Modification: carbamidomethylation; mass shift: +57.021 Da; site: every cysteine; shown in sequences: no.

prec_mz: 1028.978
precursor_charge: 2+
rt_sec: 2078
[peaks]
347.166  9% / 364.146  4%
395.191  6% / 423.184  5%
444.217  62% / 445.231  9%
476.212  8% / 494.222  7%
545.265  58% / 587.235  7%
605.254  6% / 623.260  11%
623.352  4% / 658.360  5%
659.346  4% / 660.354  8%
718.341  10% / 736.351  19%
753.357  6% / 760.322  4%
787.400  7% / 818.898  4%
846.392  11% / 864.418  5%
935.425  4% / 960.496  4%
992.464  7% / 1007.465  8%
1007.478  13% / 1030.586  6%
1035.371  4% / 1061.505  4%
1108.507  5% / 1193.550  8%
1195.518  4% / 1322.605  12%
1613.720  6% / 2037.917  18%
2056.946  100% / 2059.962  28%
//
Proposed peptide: TSAYAELQGEGYEITPN[Deamidated]GR
P(correct): 90%
Monoisotopic mass: 2055.9385 Da | Matched intensity: 70% | Bond coverage: 11 of 18 | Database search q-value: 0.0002 | Protein: Stalk-specific protein X (stpX, A0A0H3C927) | Protein positions: 260-278 | Species: Caulobacter vibrioides | Neutral mass: 2055.941 Da | Order not shown by the fragments: T1-Y4, G9-E10, G11-Y12, N17-R19
Peaks accounted for:
ion	m/z
y3	347.166
y4	444.217
y5	545.265
y6	658.360
y7	787.400
y9	1007.478
y11	1193.550
b4	423.184
b5	494.222
b6	623.260
b7	736.351
b8	864.418
b15	1613.720
b5-H2O	476.212
b6-H2O	605.254
b7-H2O	718.341
b8-H2O	846.392
a4	395.191
p	2056.946
int(YAE)	364.146

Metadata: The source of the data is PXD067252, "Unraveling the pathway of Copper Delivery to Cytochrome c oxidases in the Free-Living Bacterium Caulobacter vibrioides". Taxonomy: Caulobacter vibrioides NA1000. The sample: strain: NA1000; material: whole cells. Proteolysis was carried out with trypsin. Instrument of acquisition: timsTOF Pro.